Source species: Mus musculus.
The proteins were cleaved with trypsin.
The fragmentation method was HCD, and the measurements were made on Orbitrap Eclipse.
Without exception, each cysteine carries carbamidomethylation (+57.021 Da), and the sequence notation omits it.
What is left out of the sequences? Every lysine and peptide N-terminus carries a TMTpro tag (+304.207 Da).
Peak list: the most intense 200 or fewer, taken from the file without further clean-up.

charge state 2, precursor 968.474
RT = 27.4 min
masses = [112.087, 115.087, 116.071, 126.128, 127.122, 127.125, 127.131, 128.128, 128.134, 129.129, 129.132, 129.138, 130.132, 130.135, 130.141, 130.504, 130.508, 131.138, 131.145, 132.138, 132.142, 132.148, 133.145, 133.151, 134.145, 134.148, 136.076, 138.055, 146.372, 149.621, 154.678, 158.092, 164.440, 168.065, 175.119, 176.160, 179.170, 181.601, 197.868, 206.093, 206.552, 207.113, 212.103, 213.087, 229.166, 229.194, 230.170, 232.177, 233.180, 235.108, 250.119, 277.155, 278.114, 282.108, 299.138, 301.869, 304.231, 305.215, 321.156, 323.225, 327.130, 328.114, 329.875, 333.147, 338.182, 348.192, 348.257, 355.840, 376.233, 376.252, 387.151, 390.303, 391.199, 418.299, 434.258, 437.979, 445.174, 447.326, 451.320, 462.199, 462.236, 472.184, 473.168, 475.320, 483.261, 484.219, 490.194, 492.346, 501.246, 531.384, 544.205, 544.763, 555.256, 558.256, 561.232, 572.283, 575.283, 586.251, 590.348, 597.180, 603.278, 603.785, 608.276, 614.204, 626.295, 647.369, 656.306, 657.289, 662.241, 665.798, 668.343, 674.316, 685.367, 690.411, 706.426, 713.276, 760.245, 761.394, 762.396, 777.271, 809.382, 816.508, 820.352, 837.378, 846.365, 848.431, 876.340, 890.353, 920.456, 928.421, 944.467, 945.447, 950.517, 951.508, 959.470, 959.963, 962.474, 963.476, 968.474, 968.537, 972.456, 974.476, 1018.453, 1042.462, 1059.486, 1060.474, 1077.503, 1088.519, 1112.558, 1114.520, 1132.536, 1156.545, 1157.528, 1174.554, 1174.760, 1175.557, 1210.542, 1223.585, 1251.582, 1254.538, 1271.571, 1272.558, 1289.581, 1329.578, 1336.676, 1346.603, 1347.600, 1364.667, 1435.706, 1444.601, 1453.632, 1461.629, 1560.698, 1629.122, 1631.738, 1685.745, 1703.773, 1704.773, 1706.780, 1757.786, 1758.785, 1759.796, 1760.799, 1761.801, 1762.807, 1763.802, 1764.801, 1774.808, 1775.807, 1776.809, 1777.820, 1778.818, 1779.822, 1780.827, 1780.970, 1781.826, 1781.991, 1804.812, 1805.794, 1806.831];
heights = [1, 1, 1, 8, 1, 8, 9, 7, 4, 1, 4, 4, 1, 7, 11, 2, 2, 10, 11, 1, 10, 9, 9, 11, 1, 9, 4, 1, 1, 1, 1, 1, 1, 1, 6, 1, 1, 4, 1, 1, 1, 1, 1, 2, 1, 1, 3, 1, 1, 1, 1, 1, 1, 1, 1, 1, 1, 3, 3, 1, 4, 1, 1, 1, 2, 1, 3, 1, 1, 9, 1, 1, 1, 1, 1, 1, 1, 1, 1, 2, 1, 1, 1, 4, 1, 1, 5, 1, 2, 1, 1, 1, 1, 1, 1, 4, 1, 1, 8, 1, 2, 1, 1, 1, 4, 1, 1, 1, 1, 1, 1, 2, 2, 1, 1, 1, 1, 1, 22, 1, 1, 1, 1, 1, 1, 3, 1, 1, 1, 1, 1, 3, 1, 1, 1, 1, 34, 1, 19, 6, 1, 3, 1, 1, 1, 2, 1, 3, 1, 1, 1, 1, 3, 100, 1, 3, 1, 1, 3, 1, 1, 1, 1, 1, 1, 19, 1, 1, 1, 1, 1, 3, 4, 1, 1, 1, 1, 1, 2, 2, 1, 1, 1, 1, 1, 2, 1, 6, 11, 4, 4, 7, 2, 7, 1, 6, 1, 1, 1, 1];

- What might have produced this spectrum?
  AVDGDPDNYIAYYR, very strong

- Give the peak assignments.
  [(112.087, "imm. R-NH3"), (126.128, "reporter"), (127.122, "reporter"), (127.125, "reporter"), (127.131, "reporter"), (128.128, "reporter"), (128.134, "reporter"), (129.129, "reporter"), (129.132, "reporter"), (129.138, "reporter"), (130.132, "reporter"), (130.135, "reporter"), (130.141, "reporter"), (131.138, "reporter"), (131.145, "reporter"), (132.138, "reporter"), (132.142, "reporter"), (132.148, "reporter"), (133.145, "reporter"), (133.151, "reporter"), (134.145, "reporter"), (134.148, "reporter"), (136.076, "imm. Y"), (158.092, "y1-NH3"), (175.119, "y1"), (207.113, "int AY-CO"), (213.087, "int DP"), (235.108, "int AY"), (250.119, "int NY-CO"), (277.155, "int YI"), (278.114, "int NY"), (305.215, "intact tag"), (321.156, "y2-NH3"), (327.130, "int PDN"), (328.114, "int DPD"), (338.182, "y2"), (348.192, "int YIA"), (348.257, "a1"), (376.252, "b1"), (387.151, "int VDGD"), (391.199, "int NYI"), (447.326, "a2"), (462.236, "int NYIA"), (475.320, "b2"), (484.219, "y3-NH3"), (490.194, "int PDNY"), (501.246, "y3"), (555.256, "y4-NH3"), (572.283, "y4"), (590.348, "b3"), (603.278, "int PDNYI"), (647.369, "b4"), (668.343, "y5-NH3"), (674.316, "int PDNYIA"), (685.367, "y5"), (762.396, "b5"), (848.431, "y6"), (945.447, "y7-NH3"), (959.470, "prec-H2O++"), (959.963, "prec-H2O++ M+1"), (962.474, "y7"), (963.476, "y7 M+1"), (968.474, "prec++"), (974.476, "b7"), (1059.486, "y8-H2O"), (1060.474, "y8-NH3"), (1077.503, "y8"), (1088.519, "b8"), (1156.545, "y9-H2O"), (1157.528, "y9-NH3"), (1174.554, "y9"), (1175.557, "y9 M+1"), (1223.585, "a9"), (1251.582, "b9"), (1271.571, "y10-H2O"), (1272.558, "y10-NH3"), (1289.581, "y10"), (1329.578, "y11-NH3"), (1336.676, "a10"), (1346.603, "y11"), (1347.600, "y11 M+1"), (1364.667, "b10"), (1435.706, "b11"), (1444.601, "y12-NH3"), (1461.629, "y12"), (1560.698, "y13")]

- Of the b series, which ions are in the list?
  b1, b2, b3, b4, b5, b7, b8, b9, b10 and b11.

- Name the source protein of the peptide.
  DnaJ homolog subfamily C member 3 (Dnajc3, Q91YW3), residues 63 to 76.